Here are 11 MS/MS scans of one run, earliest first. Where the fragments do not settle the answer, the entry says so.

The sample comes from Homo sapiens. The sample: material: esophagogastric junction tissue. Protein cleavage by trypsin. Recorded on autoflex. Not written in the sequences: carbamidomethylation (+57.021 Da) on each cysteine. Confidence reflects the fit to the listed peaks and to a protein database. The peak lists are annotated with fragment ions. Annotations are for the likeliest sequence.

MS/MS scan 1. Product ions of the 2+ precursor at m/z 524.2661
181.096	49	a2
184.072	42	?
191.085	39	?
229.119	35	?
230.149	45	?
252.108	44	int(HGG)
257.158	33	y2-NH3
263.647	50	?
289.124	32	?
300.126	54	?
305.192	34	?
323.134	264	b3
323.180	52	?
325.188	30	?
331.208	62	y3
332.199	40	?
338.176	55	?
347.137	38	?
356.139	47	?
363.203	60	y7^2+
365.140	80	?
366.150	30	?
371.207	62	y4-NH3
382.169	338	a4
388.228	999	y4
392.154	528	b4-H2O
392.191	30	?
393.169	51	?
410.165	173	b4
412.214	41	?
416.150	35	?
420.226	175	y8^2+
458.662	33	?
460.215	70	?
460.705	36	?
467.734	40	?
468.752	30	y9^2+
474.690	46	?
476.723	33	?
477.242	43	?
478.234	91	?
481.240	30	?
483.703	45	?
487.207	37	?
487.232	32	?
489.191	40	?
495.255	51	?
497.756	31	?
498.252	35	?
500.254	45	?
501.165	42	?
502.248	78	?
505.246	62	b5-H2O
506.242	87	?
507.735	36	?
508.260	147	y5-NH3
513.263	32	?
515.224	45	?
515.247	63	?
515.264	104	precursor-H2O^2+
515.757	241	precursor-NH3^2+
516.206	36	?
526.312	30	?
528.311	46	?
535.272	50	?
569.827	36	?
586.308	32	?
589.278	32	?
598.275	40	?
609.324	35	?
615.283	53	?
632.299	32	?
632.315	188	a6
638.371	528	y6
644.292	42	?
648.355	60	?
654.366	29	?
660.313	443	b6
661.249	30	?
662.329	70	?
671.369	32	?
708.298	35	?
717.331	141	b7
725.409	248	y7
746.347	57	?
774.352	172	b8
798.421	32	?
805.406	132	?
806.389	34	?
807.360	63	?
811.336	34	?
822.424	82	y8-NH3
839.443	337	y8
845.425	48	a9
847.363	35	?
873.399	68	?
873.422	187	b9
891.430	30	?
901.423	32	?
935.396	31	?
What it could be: {"(pyro)-EPNSLHGGVR": "probable, 90%"}
Modified residues: cyclisation to pyroglutamate on the N-terminus
Error: -7.7 ppm
Matched intensity: 64%
Bond coverage: 8 of 9
Neutral mass: 1046.518 Da

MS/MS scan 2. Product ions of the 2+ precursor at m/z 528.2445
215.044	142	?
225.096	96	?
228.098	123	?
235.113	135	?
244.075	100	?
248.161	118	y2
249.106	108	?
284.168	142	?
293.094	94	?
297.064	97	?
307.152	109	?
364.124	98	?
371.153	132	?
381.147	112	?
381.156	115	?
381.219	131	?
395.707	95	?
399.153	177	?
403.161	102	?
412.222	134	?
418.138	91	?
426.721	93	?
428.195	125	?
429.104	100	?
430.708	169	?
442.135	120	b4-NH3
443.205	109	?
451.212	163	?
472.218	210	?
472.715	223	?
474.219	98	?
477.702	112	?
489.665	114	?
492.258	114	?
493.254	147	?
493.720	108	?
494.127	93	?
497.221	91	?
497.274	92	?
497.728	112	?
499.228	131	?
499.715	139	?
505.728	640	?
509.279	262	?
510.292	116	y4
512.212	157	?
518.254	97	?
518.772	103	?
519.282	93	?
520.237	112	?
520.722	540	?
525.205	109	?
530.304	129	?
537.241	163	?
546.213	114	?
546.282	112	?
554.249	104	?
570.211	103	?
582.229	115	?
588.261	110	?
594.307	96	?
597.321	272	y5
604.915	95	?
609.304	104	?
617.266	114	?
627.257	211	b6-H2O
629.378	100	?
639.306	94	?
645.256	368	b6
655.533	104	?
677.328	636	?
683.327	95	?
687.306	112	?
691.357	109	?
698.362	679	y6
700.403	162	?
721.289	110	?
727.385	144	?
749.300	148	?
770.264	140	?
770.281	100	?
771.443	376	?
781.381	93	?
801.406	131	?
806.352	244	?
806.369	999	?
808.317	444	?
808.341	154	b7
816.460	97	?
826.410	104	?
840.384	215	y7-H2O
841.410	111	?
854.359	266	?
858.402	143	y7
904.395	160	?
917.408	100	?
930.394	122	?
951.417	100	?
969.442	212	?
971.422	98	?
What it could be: {"NT(-h2o)CTSVYTK": "possible, 40%"}
Neutral mass: 1054.474 Da

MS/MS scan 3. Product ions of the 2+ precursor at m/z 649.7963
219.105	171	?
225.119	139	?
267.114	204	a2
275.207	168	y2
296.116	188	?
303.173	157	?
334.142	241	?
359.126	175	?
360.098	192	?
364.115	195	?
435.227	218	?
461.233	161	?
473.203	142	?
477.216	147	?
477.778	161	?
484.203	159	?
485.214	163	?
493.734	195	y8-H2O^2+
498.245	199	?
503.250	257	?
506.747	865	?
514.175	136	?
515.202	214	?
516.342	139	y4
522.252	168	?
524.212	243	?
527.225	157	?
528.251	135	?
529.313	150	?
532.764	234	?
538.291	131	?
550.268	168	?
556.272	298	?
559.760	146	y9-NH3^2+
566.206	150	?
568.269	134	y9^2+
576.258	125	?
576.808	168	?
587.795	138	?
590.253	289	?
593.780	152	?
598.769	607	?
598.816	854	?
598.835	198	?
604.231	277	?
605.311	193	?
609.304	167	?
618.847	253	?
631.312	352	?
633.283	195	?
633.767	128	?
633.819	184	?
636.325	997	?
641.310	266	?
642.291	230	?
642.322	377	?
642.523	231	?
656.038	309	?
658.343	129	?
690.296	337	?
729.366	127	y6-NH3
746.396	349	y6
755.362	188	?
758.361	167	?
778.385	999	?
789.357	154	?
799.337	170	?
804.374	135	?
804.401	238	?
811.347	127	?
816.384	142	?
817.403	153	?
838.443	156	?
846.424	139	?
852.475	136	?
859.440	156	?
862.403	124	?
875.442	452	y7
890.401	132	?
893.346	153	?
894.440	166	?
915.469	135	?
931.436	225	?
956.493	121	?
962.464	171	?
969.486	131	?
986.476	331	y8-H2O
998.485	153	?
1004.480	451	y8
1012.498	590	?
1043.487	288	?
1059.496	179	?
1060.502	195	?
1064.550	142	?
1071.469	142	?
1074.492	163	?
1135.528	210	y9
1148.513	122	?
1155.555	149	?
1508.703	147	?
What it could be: {"YMEEN(deam)DQLKK": "likely, 70%", "YMEENDQ(deam)LKK": "unlikely, 10%"}
Neutral mass: 1297.578 Da

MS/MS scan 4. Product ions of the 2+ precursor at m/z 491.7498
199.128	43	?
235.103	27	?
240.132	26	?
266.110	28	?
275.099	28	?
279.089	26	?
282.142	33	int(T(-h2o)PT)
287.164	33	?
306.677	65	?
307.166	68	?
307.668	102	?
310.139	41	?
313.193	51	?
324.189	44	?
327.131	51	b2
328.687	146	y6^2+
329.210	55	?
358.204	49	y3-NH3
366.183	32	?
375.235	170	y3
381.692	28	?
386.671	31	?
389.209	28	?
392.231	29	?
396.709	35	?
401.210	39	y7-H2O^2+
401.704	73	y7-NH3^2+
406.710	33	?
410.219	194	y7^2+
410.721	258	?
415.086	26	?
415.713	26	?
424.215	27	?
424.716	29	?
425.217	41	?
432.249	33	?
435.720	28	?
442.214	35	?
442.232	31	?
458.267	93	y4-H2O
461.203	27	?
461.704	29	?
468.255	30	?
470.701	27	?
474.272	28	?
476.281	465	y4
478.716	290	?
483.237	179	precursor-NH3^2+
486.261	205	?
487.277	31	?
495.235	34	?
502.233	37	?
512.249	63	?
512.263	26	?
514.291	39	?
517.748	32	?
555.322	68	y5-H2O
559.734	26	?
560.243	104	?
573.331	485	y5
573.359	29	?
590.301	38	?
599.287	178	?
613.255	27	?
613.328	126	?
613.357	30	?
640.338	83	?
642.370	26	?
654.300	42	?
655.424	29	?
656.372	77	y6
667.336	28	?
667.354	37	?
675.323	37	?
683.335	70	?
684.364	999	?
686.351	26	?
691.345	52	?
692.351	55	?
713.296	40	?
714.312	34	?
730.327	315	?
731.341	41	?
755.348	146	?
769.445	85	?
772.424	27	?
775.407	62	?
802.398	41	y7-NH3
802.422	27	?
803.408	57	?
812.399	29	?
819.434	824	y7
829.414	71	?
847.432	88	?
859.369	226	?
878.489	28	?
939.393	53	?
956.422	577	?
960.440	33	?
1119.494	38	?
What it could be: {"YYT(-h2o)PTISR": "probable, 90%"}
Modified residues: dehydration on T3
Error: -7.1 ppm
Matched intensity: 32%
Bond coverage: 5 of 7
Neutral mass: 981.485 Da

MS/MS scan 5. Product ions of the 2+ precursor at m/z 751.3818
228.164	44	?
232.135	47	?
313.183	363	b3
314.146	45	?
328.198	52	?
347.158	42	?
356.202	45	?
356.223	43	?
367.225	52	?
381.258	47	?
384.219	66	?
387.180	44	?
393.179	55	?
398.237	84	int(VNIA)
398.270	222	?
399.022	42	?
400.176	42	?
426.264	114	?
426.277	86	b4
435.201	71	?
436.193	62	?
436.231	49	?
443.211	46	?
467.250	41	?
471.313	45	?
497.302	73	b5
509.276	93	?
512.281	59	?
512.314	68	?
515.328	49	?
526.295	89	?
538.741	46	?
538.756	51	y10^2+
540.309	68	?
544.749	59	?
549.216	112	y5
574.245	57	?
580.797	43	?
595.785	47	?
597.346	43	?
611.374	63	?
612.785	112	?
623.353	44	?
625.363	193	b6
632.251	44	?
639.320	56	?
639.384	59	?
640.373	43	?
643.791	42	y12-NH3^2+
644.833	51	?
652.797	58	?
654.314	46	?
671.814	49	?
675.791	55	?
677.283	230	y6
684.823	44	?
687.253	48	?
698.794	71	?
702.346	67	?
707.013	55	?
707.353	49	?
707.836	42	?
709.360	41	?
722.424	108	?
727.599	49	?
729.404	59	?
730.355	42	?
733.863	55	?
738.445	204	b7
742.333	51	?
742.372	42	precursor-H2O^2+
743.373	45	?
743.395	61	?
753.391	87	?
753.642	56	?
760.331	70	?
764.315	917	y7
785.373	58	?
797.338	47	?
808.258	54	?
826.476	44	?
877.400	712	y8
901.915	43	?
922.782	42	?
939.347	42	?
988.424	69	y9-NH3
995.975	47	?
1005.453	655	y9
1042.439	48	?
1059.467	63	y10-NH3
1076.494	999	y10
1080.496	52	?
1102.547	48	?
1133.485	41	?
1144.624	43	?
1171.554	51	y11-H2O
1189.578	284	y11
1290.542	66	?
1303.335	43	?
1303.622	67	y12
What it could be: {"VVNIAQLSQDDSGR": "confident, 99%"}
Modified residues: none
Error: -2.8 ppm
Matched intensity: 54%
Bond coverage: 8 of 13
Neutral mass: 1500.749 Da

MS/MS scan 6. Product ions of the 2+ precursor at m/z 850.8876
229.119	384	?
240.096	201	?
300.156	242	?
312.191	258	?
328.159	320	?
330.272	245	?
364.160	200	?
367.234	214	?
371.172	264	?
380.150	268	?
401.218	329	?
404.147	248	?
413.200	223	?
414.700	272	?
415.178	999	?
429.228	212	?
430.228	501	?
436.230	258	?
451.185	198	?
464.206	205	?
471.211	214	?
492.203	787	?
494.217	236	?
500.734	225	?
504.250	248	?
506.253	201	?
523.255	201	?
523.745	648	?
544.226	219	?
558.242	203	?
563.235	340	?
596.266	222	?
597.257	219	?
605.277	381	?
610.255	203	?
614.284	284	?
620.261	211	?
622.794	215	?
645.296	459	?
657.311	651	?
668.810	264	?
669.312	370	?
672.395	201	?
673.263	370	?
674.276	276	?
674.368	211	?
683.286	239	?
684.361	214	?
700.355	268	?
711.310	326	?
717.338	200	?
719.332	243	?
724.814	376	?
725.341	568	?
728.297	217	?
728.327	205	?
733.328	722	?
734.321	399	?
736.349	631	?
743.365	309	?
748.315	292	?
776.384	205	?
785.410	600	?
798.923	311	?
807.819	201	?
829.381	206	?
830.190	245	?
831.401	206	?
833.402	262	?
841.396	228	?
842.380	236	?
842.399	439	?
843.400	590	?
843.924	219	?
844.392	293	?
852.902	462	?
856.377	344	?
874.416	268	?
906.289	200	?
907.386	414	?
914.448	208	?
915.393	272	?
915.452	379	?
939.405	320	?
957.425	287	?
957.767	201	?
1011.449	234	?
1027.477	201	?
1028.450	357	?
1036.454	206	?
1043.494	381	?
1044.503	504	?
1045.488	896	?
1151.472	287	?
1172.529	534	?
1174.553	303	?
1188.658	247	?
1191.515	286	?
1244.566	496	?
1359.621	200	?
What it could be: none found
Neutral mass: 1699.761 Da

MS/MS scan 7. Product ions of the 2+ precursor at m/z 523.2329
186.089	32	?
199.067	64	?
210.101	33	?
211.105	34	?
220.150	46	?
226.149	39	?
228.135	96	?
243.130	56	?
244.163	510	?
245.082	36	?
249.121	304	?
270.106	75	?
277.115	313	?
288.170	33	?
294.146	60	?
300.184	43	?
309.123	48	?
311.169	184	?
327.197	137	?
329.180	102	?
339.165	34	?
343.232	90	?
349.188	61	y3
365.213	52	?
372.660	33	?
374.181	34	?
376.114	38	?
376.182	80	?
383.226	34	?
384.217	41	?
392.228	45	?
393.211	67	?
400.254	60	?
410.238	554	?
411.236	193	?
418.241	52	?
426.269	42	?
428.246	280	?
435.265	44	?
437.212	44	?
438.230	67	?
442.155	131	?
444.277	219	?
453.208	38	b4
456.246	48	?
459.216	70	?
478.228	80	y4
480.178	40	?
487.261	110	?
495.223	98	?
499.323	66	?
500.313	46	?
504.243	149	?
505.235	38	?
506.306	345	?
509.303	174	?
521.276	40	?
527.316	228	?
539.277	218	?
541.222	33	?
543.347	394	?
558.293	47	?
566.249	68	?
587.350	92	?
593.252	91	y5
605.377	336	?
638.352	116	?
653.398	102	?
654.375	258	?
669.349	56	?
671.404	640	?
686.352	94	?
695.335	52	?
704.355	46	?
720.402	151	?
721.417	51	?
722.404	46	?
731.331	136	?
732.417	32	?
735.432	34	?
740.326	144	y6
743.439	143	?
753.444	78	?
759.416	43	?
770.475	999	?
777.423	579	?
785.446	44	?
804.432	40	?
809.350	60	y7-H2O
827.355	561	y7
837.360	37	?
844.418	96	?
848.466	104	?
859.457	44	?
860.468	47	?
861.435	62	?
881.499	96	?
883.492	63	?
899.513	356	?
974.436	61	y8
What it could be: {"AFSFDEMAK": "probable, 90%"}
Modified residues: none
Error: -7.1 ppm
Matched intensity: 9%
Bond coverage: 6 of 8
Neutral mass: 1044.451 Da

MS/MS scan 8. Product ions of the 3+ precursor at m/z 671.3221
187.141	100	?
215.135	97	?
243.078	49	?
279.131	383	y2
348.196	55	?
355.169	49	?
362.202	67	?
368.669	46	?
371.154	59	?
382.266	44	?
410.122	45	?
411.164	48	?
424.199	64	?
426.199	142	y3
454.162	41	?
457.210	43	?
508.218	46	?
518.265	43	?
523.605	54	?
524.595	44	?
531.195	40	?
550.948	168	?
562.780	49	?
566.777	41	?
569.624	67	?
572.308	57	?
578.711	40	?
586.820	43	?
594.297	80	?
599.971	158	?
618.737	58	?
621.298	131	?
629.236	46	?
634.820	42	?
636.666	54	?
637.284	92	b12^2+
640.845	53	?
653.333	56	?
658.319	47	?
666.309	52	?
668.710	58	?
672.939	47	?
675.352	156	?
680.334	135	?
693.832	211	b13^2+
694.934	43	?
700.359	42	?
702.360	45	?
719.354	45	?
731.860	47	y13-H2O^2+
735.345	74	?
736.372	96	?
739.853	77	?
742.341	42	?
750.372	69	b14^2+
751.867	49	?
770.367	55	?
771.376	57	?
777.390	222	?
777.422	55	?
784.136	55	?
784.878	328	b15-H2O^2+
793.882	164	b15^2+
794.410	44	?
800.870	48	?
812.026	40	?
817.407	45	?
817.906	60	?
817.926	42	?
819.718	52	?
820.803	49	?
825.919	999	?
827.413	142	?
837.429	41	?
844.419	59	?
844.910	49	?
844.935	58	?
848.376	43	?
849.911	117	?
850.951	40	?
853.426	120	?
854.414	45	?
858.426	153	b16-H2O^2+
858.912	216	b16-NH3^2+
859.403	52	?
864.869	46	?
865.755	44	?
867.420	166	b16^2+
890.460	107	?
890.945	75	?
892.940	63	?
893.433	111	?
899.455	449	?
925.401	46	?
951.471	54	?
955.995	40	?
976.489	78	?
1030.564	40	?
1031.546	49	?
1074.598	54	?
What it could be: {"VQGSCEGAHPHLLLSFPY": "likely, 75%"}
Neutral mass: 2010.944 Da

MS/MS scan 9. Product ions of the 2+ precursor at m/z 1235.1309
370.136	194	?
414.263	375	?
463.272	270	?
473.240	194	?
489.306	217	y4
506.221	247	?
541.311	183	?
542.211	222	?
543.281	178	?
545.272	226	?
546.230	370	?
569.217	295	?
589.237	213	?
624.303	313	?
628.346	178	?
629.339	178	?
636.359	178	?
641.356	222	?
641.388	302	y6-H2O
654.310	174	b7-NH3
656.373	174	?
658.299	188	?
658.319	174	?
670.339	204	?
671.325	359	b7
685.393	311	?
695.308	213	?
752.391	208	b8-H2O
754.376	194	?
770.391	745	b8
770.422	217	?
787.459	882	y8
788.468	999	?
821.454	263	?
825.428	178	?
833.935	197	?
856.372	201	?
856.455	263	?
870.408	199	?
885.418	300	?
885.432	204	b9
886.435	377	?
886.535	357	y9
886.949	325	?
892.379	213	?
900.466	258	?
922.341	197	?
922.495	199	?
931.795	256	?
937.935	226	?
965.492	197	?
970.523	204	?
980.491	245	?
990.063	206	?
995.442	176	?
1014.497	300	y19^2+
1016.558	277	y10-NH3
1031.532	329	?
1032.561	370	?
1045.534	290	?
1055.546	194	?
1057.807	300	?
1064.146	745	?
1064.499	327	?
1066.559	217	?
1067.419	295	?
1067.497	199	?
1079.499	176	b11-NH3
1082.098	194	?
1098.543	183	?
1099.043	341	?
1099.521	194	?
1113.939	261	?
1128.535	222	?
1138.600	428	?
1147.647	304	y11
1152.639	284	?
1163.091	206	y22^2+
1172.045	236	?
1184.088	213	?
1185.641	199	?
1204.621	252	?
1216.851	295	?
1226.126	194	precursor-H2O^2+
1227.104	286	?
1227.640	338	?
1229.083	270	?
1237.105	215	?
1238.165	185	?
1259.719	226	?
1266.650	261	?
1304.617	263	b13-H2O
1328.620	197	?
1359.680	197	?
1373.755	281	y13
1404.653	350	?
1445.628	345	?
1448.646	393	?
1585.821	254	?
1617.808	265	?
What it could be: {"GSALLDNVDPNPENFVGAGIIQTK": "probable, 85%"}
Modified residues: none
Error: -3.0 ppm
Matched intensity: 20%
Bond coverage: 10 of 23
Neutral mass: 2468.247 Da

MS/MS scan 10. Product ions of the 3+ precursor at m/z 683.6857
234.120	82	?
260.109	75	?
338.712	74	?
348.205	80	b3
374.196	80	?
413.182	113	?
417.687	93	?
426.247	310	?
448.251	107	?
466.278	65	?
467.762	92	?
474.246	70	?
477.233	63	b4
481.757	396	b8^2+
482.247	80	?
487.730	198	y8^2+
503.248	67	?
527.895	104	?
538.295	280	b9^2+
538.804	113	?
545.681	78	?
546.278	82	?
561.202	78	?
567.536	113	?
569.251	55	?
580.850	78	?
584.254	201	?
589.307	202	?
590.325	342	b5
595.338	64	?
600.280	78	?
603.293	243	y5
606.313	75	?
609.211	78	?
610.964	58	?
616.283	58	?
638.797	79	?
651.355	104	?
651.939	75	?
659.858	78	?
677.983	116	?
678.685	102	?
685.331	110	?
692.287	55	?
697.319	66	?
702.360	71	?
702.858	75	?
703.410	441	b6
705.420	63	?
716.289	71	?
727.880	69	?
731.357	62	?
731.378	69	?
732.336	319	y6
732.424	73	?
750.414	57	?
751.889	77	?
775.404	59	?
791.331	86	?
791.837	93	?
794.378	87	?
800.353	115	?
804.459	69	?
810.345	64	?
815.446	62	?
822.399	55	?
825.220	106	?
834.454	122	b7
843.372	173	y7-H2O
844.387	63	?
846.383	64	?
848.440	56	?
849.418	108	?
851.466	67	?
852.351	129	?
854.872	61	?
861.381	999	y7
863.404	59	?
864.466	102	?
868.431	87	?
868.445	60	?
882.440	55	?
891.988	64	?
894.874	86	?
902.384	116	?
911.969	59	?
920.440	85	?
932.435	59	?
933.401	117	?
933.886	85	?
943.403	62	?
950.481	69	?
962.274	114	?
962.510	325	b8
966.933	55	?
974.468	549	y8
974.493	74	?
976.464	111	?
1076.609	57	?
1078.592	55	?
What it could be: {"PLHELIMQLLEETPEEK": "confident, 99%"}
Modified residues: none
Error: -7.2 ppm
Matched intensity: 38%
Bond coverage: 10 of 16
Neutral mass: 2048.035 Da

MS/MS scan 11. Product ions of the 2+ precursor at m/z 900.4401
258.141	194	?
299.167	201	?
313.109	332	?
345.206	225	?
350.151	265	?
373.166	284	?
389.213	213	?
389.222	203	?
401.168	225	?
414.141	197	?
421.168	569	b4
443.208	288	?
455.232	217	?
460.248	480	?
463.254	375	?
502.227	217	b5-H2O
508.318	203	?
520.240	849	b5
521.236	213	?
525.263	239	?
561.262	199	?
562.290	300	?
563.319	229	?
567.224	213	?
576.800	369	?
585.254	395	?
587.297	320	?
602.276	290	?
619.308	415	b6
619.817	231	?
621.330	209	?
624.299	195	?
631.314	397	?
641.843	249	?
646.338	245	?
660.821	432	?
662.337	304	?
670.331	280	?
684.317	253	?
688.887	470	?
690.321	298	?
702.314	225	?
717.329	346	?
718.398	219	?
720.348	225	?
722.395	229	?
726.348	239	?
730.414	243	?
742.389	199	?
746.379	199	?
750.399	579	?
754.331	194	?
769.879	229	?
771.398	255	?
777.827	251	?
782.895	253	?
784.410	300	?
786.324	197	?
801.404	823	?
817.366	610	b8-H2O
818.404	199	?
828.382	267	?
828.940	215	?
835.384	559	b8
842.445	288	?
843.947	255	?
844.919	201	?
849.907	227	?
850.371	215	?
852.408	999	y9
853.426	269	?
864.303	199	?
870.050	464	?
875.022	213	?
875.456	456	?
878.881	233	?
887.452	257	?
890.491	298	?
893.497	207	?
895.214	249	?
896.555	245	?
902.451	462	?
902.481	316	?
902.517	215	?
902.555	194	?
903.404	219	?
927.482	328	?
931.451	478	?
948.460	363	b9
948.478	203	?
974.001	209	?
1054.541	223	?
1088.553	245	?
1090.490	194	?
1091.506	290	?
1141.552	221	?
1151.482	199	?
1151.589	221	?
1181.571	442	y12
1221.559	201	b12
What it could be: {"SADFVVESIGSEVGSLGF": "probable, 85%"}
Modified residues: none
Error: +1.7 ppm
Matched intensity: 18%
Bond coverage: 6 of 17
Neutral mass: 1798.866 Da